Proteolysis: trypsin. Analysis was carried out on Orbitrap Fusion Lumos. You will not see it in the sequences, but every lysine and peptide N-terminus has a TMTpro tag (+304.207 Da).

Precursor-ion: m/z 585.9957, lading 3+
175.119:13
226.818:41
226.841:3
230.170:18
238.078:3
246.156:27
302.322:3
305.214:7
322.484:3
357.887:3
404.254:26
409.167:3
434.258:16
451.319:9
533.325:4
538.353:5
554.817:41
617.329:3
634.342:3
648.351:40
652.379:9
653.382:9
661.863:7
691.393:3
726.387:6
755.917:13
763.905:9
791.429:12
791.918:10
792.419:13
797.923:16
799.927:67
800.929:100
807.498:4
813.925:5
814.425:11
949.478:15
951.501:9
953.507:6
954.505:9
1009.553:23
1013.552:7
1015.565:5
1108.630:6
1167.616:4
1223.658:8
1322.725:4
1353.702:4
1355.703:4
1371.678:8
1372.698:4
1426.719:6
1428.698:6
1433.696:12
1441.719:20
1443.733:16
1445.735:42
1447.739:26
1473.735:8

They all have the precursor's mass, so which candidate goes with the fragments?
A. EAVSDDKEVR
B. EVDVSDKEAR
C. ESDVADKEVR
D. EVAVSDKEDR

Answer: B
Series b and y, matched ions: 6 for A, 17 for B, 5 for C and 7 for D.

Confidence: very high, 99%
Annotated peaks:
ion	m/z
y1	175.119
y2	246.156
intact tag	305.214
y4^2+	404.254
b1	434.258
b2	533.325
y7^2+	554.817
b3	648.351
y9^2+	661.863
b7^2+	691.393
b8^2+	755.917
b9^2+	791.429
y4	807.498
b6	949.478
y6	1009.553
y7	1108.630
y8	1223.658
y9	1322.725